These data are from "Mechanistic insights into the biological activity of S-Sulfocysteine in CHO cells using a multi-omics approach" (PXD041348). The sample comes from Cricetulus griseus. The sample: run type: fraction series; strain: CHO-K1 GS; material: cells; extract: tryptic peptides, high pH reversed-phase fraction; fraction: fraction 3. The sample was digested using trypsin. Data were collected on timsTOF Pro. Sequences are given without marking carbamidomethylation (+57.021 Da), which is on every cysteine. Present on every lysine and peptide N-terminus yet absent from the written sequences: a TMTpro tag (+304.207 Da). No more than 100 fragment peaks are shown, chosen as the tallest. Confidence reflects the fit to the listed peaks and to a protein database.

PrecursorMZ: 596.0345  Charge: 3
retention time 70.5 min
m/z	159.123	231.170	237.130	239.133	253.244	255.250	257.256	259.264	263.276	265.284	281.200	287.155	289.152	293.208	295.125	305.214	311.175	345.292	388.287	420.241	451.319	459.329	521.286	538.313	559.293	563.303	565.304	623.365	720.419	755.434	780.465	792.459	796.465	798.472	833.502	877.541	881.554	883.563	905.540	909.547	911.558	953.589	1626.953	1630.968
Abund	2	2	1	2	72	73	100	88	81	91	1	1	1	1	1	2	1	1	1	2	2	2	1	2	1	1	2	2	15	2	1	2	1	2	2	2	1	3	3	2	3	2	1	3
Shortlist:
- DTKLPGDK | 90%
Modifications: only the fixed ones | Theoretical neutral mass: 1785.0818 Da | Precursor mass error: -0.1 ppm | Explained intensity: 5% | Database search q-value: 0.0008
Fragment annotation:
ion	m/z
whole tag	305.214
b1	420.241
y1	451.319
b2	521.286
y3	623.365
y4	720.419
y5	833.502
b3	953.589